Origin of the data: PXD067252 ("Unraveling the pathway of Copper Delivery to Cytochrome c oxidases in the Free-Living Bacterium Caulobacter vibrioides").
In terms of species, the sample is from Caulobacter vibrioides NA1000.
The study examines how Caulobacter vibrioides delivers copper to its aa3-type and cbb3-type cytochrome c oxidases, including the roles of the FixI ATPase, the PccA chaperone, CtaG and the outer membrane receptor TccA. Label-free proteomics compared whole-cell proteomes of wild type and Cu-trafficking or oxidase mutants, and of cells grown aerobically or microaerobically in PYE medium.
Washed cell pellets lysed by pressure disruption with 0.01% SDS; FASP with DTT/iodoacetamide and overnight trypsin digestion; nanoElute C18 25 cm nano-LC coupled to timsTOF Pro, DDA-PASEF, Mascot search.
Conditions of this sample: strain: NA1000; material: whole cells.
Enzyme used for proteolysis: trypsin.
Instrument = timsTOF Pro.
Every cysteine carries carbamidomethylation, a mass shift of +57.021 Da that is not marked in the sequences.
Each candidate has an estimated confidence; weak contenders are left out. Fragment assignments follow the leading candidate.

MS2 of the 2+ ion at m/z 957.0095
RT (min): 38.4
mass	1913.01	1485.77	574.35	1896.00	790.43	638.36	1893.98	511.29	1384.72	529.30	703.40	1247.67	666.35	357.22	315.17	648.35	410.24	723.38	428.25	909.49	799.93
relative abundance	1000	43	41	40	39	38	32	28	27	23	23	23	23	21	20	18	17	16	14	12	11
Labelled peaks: 574.35 is y(5) | 703.40 is y(6) +E | 790.43 is y(7) +S | 1247.67 is y(11) | 1384.72 is y(12) +H | 1485.77 is y(13) +T | 799.93 is y(14)++ +I | 315.17 is b(4) | 428.25 is b(5) +I | 529.30 is b(6) +T | 666.35 is b(7) +H | 723.38 is b(8) +G | 357.22 is y(3)-NH3 | 410.24 is b(5)-H2O | 511.29 is b(6)-H2O | 648.35 is b(7)-H2O | 638.36 is a(7) | 1913.01 is precursor
Hits:
- ATAAITHGWTLSESLNLK | 0.90
Modified residues: none; Precursor mass error: -0.5 ppm; Share of listed intensity explained: 94%; Bonds covered: 8 of 17; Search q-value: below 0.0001; Protein: TonB-dependent receptor (CCNA_00138, A0A0H3C625); Precursor neutral mass: 1912.004 Da; Stretches of unproven order: A1-A4, W9-L11, S14-K18